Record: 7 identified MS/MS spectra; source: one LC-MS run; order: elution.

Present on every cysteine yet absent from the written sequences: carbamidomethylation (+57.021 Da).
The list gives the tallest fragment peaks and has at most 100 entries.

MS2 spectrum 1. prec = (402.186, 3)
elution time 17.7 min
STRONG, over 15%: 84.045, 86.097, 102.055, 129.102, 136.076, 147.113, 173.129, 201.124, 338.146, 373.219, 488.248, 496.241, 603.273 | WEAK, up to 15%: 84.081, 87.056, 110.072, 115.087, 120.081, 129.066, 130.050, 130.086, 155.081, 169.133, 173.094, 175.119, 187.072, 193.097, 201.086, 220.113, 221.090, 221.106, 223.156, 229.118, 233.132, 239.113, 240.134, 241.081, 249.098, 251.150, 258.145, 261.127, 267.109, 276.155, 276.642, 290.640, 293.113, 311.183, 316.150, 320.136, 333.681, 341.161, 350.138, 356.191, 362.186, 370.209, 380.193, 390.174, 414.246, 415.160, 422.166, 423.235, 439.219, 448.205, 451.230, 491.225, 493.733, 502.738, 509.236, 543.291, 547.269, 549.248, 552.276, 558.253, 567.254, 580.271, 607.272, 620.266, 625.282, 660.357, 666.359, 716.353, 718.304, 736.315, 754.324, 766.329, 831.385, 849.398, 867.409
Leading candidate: AEHIEEGYEK (firm, 99%)
Matched intensity: 47%
Assignments:
- 86.097: immonium L/I
- 102.055: immonium E
- 338.146: b3
- 136.076: immonium Y
- 496.241: y4
- 84.045: immonium E-H2O
- 147.113: y1
- 129.102: y1-H2O
- 110.072: immonium H
- 258.145: y2-H2O
- 84.081: immonium K-NH3
- 130.086: y1-NH3
- 558.253: y9-H2O++
- 276.155: y2
- 580.271: b5
- 625.282: y5
- 451.230: b4
- 439.219: y3
- 867.409: y7
- 380.193: internal EHI
- 754.324: y6
- 502.738: y8++
- 607.272: y5-H2O
- 320.136: b3-H2O
- 173.094: a2
- 423.235: a4
- 736.315: y6-H2O
- 567.254: y9++
- 509.236: internal EHIE
- 290.640: b5++
- 493.733: y8-H2O++
- 220.113: y3++
- 766.329: b7
- 849.398: y7-H2O
- 552.276: a5
- 201.086: b2

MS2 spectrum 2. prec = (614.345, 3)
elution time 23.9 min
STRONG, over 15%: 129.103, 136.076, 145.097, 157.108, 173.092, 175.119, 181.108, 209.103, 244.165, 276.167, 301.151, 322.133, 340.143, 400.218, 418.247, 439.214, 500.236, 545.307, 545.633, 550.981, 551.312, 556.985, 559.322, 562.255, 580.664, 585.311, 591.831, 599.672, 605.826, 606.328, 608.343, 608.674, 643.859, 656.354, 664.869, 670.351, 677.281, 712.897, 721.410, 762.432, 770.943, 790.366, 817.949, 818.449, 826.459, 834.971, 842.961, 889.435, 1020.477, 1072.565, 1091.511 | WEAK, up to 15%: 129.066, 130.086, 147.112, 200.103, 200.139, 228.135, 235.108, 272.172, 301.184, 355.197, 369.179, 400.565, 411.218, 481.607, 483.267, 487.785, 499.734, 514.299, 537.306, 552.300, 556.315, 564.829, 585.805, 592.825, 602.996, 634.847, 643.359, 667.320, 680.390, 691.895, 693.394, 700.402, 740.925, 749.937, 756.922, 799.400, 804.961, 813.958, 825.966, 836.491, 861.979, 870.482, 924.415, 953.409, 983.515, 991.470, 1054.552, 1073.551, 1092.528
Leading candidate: TAQVLEAHRPVRPNPR (firm, 99%)
Matched intensity: 51%
Assignments:
- 608.674: parent-NH3+++
- 721.410: y12++
- 556.985: y14+++
- 770.943: y13++
- 712.897: y12-NH3++
- 145.097: a2
- 762.432: y13-NH3++
- 301.151: b3
- 834.971: y14++
- 173.092: b2
- 826.459: y14-NH3++
- 664.869: y11++
- 580.664: y15+++
- 175.119: y1
- 656.354: y11-NH3++
- 591.831: y10-NH3++
- 608.343: parent-H2O+++
- 418.247: y7++
- 400.218: b4
- 157.108: y1-H2O
- 556.315: y9-NH3++
- 564.829: y9++
- 483.267: y4
- 514.299: y13+++
- 825.966: y14-H2O++
- 552.300: b10++
- 200.139: internal QV-CO
- 861.979: y15-NH3++
- 592.825: b11-H2O++
- 272.172: y2
- 870.482: y15++
- 228.135: internal QV
- 200.103: internal AQ
- 487.785: y8-NH3++
Likely interfering peptide: HAMVIDGNDTR (2+), giving b2 209.103, y2 276.167, b3 340.143, b4 439.214, y5 562.255, b6 667.320, y6 677.281, y7 790.366, y8 889.435, b9 953.409, y9 1020.477, y10 1091.511

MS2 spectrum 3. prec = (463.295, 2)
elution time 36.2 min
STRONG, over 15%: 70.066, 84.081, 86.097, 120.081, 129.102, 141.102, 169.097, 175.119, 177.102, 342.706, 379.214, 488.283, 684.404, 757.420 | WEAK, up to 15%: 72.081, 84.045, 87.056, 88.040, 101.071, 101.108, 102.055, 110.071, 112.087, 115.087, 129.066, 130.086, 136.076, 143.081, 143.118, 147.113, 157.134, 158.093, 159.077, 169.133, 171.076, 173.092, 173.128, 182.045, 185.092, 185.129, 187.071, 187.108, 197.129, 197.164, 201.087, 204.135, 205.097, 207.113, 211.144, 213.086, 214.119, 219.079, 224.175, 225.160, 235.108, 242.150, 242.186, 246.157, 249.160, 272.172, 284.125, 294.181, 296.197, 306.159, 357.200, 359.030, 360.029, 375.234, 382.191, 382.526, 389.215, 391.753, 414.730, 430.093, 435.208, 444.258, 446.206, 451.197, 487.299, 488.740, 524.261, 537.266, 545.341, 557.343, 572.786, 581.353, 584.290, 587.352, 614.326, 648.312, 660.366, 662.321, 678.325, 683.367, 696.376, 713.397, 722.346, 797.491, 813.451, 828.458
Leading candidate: KLPVVVDR (firm, 99%)
Matched intensity: 43%
Assignments:
- 684.404: y6
- 86.097: immonium L/I
- 70.066: immonium P
- 342.706: y6++
- 84.081: immonium K-NH3
- 175.119: y1
- 488.283: y4
- 72.081: immonium V
- 242.186: b2
- 587.352: y5
- 88.040: immonium D
- 797.491: y7
- 101.108: a1
- 224.175: b2-H2O
- 294.181: y5++
- 389.215: y3
- 296.197: internal PVV
- 112.087: immonium R-NH3
- 225.160: b2-NH3
- 211.144: b4-NH3++
- 158.093: y1-NH3

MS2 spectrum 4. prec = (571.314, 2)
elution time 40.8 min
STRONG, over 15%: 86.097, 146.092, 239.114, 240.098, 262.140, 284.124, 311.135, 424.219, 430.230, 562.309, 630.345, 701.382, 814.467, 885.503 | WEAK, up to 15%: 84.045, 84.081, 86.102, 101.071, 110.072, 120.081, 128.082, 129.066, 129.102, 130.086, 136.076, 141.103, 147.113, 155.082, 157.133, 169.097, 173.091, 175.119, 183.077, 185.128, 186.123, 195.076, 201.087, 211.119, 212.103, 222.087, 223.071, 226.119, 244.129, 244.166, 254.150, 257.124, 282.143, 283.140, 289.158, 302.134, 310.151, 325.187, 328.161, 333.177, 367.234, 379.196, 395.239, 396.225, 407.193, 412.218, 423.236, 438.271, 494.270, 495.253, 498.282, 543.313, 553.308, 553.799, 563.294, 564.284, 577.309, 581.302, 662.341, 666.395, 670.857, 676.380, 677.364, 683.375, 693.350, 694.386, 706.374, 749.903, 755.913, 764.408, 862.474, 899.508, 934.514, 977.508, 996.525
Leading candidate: QQALASLPADK (firm, 99%)
Matched intensity: 78%
Assignments:
- 430.230: y4
- 562.309: parent-H2O++
- 311.135: b3-NH3
- 701.382: y7
- 240.098: b2-NH3
- 630.345: y6
- 86.097: immonium L/I
- 885.503: y9
- 814.467: y8
- 262.140: y2
- 424.219: b4-NH3
- 284.124: internal PAD
- 239.114: b2-H2O
- 257.124: b2
- 147.113: y1
- 84.045: immonium Q-NH3
- 101.071: a1
- 129.102: y1-H2O
- 157.133: internal AL-CO
- 543.313: y5
- 694.386: b7-H2O
- 310.151: b3-H2O
- 412.218: y4-H2O
- 581.302: b6-H2O
- 328.161: b3
- 130.086: y1-NH3
- 185.128: internal AL
- 333.177: y3
- 84.081: immonium K-NH3
- 423.236: b4-H2O
- 494.270: b5-H2O
- 495.253: b5-NH3
- 977.508: b10-H2O
- 169.097: internal PA
- 862.474: b9-H2O
- 244.129: y2-H2O
- 141.103: internal PA-CO
- 683.375: y7-H2O
- 498.282: y10-H2O++

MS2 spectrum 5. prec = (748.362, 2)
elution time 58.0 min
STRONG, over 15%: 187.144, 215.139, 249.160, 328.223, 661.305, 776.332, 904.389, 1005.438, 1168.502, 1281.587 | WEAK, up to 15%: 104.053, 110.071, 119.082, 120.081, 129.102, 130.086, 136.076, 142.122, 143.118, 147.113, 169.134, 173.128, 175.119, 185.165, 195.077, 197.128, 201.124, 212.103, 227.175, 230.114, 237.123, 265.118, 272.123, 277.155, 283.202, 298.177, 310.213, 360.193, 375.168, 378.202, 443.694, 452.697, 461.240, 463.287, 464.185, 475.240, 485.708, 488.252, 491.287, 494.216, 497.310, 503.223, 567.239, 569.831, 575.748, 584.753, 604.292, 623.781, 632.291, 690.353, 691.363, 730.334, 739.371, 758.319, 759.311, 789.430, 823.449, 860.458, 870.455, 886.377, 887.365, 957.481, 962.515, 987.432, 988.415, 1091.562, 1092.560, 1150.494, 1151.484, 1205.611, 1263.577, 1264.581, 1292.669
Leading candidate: TILYTQDGENWR (firm, 99%)
Matched intensity: 89%
Assignments:
- 187.144: a2
- 215.139: b2
- 1005.438: y8
- 1168.502: y9
- 776.332: y6
- 661.305: y5
- 1281.587: y10
- 328.223: b3
- 904.389: y7
- 249.160: internal LY-CO
- 136.076: immonium Y
- 277.155: internal LY
- 887.365: y7-NH3
- 175.119: y1
- 632.291: y10-H2O++
- 575.748: y9-H2O++
- 475.240: y3
- 494.216: y8-H2O++
- 360.193: internal LYT-H2O
- 230.114: internal TQ
- 378.202: internal LYT
- 265.118: internal YT
- 503.223: y8++
- 988.415: y8-NH3
- 1151.484: y9-NH3
- 1150.494: y9-H2O
- 758.319: y6-H2O
- 759.311: y6-NH3
- 886.377: y7-H2O
- 443.694: y7-H2O++
- 237.123: internal YT-CO
- 987.432: y8-H2O
- 1264.581: y10-H2O M+1
- 452.697: y7++
- 1263.577: y10-H2O
- 212.103: internal TQ-H2O
- 491.287: b4
- 227.175: internal IL
- 310.213: b3-H2O
- 197.128: b2-H2O
- 584.753: y9++

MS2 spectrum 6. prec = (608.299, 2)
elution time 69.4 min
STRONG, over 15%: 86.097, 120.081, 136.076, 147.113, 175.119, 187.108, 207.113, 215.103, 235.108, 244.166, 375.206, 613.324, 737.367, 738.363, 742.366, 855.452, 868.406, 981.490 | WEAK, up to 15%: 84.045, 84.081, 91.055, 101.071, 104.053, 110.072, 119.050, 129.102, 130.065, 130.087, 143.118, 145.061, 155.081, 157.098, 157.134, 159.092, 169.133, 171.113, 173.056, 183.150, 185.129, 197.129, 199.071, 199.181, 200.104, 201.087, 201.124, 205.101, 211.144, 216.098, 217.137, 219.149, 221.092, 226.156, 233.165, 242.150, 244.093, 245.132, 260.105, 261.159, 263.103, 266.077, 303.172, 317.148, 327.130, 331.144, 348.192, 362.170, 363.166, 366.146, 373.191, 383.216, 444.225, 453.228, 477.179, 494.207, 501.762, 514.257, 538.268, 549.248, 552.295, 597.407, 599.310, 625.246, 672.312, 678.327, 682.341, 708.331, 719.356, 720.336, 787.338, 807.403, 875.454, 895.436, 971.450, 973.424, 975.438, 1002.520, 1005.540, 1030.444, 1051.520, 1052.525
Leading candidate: YAIMQAYMPK (firm, 99%)
Matched intensity: 56%
Assignments:
- 136.076: immonium Y
- 86.097: immonium L/I
- 235.108: b2
- 207.113: a2
- 244.166: y2
- 868.406: y7
- 981.490: y8
- 737.367: y6
- 147.113: y1
- 375.206: y3
- 1052.525: y9
- 348.192: b3
- 217.137: internal IM-CO
- 494.207: internal MQAY
- 129.102: y1-H2O
- 363.166: internal QAY
- 104.053: immonium M
- 538.268: y4
- 331.144: internal MQA
- 226.156: y2-H2O
- 720.336: y6-NH3
- 84.081: immonium K-NH3
- 157.134: internal AI-CO
- 260.105: internal MQ
- 101.071: immonium Q
- 130.087: y1-NH3
- 185.129: internal AI
- 84.045: immonium Q-NH3
- 245.132: internal IM
- 373.191: internal IMQ
- 366.146: internal AYM
- 444.225: internal AIMQ
- 678.327: b6
- 200.104: internal QA
Likely interfering peptide: DGATMGEVMFR (2+), giving b2 173.056, y1 175.119, b3 244.093, y3 453.228, y4 552.295, y6 738.363

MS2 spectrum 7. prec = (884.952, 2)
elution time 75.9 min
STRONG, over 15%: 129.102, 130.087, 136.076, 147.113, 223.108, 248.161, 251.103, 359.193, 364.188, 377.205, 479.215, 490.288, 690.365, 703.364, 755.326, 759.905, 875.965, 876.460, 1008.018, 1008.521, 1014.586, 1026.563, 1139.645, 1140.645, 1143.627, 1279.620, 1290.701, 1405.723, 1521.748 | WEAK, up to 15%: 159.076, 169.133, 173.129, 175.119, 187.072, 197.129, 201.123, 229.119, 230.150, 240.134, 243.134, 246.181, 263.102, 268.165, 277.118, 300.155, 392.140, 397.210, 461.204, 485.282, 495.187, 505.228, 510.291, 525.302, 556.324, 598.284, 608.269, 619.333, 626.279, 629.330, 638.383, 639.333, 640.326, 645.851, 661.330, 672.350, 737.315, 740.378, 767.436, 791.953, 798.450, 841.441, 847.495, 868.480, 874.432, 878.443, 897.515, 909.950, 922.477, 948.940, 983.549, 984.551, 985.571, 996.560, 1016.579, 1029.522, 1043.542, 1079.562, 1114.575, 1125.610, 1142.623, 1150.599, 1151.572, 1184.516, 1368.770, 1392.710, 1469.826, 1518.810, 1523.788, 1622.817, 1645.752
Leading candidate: SYLDFEKPVAELETK (firm, 99%)
Matched intensity: 69%
Assignments:
- 223.108: a2
- 251.103: b2
- 248.161: y2
- 136.076: immonium Y
- 129.102: y1-H2O
- 1014.586: y9
- 479.215: b4
- 759.905: y13++
- 1143.627: y10
- 1405.723: y12
- 147.113: y1
- 490.288: y4
- 703.364: y12++
- 1290.701: y11
- 130.087: y1-NH3
- 690.365: y6
- 755.326: b6
- 377.205: y3
- 359.193: y3-H2O
- 364.188: b3
- 1521.748: b13
- 1279.620: b11
- 230.150: y2-H2O
- 645.851: y11++
- 626.279: b5
- 868.480: y8-H2O
- 639.333: internal PVAELE
- 169.133: internal PV-CO
- 505.228: internal LDFE
- 197.129: internal PV
- 1518.810: y13
- 277.118: internal FE
- 300.155: internal VAE
- 510.291: internal PVAEL
- 619.333: y5
- 598.284: a5
- 229.119: internal LD
- 397.210: internal PVAE
- 608.269: b5-H2O
- 263.102: internal DF
- 201.123: internal LD-CO
- 1392.710: b12
- 243.134: internal EL
- 996.560: y9-H2O
- 461.204: b4-H2O
- 268.165: internal PVA
- 1125.610: y10-H2O
- 672.350: y6-H2O
- 841.441: y14++
- 737.315: b6-H2O
- 1622.817: b14

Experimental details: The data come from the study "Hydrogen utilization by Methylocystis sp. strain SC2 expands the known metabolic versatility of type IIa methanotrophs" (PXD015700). Sample source (organism): Methylocystis hydrogenophila. Recorded for this sample: strain: SC2; material: cells. Digestion protease: trypsin. Spectra were acquired on Q Exactive.